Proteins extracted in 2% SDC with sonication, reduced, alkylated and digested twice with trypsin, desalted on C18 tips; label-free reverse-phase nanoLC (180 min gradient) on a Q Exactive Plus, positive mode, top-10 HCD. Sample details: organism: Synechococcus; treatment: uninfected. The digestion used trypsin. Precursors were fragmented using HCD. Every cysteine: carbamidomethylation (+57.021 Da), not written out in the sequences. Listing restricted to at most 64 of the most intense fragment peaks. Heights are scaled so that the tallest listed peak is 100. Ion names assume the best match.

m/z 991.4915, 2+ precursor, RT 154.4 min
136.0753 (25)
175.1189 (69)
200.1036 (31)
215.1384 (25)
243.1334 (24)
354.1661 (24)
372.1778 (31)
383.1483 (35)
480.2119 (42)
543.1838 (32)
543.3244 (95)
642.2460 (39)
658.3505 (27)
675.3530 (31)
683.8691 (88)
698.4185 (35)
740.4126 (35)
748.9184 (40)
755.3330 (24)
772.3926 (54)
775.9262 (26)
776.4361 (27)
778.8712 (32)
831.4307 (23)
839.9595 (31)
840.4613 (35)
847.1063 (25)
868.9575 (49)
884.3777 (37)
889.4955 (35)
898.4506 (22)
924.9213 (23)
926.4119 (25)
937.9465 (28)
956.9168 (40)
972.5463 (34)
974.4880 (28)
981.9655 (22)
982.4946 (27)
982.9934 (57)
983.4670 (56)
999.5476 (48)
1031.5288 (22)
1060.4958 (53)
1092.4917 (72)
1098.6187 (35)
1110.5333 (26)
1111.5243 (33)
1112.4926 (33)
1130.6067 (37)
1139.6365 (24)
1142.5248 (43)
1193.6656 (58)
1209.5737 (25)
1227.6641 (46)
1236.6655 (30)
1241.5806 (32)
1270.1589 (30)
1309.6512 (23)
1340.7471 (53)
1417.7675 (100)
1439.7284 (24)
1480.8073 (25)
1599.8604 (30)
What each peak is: 543.3244 y5, 175.1189 y1, 982.9934 parent-NH3++, 1340.7471 y12, 868.9575 y15++, 999.5476 y9, 1227.6641 y11, 642.2460 b5, 884.3777 b7, 1098.6187 y10, 383.1483 b3, 1112.4926 b9, 543.1838 b4, 1599.8604 y14, 982.4946 parent-H2O++, 658.3505 y6, 755.3330 b6
Proposed peptides:
* MNHCVLEVEVIDAPTVR: 0.99
Mods: only the fixed ones; Theoretical neutral mass: 1980.9761 Da